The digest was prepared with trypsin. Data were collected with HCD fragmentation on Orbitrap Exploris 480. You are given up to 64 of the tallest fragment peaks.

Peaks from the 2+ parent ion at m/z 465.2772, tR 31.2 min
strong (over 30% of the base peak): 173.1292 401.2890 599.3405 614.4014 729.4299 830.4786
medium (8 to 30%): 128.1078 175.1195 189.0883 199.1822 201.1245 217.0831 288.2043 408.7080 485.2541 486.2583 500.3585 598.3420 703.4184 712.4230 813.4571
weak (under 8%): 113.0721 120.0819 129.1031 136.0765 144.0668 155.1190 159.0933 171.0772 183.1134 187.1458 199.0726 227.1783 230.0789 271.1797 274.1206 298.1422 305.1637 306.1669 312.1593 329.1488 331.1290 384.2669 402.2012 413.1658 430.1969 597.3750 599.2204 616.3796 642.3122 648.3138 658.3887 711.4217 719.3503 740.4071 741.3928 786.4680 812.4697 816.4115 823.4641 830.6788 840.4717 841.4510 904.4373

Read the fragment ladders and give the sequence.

The neutral mass is 928.540 Da for the 2+ precursor at m/z 465.2772.

Beginning at water plus a proton (19.018), read the y ions from the C-terminus:
y1 175.1195: +156.1017 = R
y2 288.2043: +113.0848 = L/I
y3 401.2890: +113.0847 = L/I
y4 500.3585: +99.0695 = V
y5 614.4014: +114.0429 = N
y6 729.4299: +115.0285 = D
y7 830.4786: +101.0487 = T
Last y -> MH+ (whole peptide): 99.07 = V

b ladder (N-terminus first), start = proton (1.007):
b2 201.1245: +200.1172 = a gap, perhaps L/I + S, or T + V
b4 430.1969: +229.0724 = a gap, perhaps D + N

It matches VTDNVILR, which is 928.534 Da by calculation. Telling L from I takes more than these masses.

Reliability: almost certain, 99%
Matched peaks: {"173.1292": "a2", "175.1195": "y1", "183.1134": "b2-18", "189.0883": "int TD-28", "199.0726": "int TD-18", "199.1822": "int IL-28", "201.1245": "b2", "217.0831": "int TD", "227.1783": "int IL", "230.0789": "int DN", "271.1797": "y2-17", "288.2043": "y2", "298.1422": "b3-18", "329.1488": "int DNV", "331.1290": "int TDN", "384.2669": "y3-17", "401.2890": "y3", "402.2012": "a4", "413.1658": "b4-17", "430.1969": "b4", "500.3585": "y4", "597.3750": "y5-17", "614.4014": "y5", "711.4217": "y6-18", "729.4299": "y6", "812.4697": "y7-18", "813.4571": "y7-17", "830.4786": "y7"}